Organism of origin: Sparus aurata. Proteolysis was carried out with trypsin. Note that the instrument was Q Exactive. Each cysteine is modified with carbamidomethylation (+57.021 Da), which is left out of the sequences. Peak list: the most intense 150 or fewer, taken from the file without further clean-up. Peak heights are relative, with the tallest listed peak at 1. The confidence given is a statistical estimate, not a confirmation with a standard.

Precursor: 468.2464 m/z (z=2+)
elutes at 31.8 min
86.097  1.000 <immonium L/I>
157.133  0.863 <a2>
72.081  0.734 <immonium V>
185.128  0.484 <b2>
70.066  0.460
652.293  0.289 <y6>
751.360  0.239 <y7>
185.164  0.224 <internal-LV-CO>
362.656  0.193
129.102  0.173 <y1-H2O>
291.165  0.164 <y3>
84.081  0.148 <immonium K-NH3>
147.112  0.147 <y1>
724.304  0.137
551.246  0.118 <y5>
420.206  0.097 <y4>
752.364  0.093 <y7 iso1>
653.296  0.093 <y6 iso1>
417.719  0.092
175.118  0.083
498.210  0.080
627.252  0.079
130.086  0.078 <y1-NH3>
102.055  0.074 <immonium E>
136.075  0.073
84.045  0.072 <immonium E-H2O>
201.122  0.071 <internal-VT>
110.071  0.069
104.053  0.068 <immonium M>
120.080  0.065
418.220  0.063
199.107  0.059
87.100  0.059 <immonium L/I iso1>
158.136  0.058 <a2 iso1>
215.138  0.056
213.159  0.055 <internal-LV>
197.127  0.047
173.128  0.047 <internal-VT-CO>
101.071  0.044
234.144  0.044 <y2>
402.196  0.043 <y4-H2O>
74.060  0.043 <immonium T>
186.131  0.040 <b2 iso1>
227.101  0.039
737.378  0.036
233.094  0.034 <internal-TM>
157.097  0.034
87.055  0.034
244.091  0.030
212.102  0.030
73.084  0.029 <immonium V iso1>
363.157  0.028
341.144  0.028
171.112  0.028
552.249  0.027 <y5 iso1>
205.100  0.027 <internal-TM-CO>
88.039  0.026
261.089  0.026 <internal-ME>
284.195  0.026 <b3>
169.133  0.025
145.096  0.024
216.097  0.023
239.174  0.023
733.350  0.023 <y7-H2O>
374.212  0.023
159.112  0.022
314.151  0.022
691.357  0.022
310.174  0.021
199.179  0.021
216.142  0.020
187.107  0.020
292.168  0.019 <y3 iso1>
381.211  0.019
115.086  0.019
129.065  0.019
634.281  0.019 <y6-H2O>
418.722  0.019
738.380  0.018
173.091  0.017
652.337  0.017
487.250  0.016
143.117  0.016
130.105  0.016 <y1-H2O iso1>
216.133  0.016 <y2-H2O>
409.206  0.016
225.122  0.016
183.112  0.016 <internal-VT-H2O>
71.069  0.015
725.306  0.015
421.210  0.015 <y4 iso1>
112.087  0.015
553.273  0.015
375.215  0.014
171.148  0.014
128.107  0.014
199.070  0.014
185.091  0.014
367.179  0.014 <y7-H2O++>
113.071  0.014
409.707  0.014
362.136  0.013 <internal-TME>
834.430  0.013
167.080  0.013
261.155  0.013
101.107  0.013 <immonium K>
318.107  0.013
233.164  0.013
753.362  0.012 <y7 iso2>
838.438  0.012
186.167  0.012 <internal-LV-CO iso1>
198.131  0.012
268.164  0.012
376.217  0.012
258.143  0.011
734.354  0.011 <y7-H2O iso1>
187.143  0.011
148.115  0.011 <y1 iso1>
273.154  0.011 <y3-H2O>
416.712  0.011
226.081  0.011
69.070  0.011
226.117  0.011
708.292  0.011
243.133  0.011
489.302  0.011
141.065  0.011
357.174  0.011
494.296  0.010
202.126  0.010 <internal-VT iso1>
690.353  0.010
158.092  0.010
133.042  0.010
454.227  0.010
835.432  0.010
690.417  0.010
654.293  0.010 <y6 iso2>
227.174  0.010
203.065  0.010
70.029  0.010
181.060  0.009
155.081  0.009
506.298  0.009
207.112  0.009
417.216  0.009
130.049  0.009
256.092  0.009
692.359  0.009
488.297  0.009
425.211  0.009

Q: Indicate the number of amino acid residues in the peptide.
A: Length: 9 residues.

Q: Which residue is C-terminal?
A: K = lysine.

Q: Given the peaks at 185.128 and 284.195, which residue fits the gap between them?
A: It works out to 99.067, which fits valine (V) (residue mass 99.068).

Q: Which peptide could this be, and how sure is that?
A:
#1 ALVTMEGSK	very strong, 99%

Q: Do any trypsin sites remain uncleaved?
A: It has none.

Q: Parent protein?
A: Fatty acid binding protein 6 (FABP6, A0A671UIH7), residues 77 to 85.

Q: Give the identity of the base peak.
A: The m/z 86.097 peak is immonium L/I, meaning the immonium ion of leucine or isoleucine.